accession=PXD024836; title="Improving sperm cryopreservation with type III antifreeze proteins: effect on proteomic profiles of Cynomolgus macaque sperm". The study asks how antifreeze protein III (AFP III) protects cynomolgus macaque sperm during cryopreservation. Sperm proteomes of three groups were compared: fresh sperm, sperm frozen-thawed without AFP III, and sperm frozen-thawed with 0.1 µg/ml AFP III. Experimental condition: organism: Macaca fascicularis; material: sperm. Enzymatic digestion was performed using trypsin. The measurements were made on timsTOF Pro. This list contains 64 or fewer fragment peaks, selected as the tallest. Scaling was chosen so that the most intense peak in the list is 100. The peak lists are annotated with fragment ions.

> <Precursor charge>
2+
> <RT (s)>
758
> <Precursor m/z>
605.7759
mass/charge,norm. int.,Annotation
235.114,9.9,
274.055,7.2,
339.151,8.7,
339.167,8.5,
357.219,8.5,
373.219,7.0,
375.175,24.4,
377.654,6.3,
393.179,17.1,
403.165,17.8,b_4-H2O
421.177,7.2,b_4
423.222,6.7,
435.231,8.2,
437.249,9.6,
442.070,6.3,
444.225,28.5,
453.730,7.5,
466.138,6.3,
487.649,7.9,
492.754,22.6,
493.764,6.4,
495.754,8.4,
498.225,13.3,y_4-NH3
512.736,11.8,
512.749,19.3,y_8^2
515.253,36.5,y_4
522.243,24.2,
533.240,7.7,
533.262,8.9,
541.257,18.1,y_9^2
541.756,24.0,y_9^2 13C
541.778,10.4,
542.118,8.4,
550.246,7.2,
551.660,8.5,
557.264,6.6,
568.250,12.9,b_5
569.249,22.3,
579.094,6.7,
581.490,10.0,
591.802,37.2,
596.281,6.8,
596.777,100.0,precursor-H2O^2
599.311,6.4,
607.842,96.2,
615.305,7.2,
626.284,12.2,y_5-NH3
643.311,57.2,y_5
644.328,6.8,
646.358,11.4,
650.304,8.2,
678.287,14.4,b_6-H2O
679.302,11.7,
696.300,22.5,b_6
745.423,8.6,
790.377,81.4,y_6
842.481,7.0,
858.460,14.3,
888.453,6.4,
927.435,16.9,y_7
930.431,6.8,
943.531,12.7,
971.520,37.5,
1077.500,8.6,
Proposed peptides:
1) EGPHFQPNER (0.99)
Intensity explained: 41%
Bond coverage: 6 of 9
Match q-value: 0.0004
Peptide ends: one end was not made by the enzyme
Stretches of unproven order: P7-R10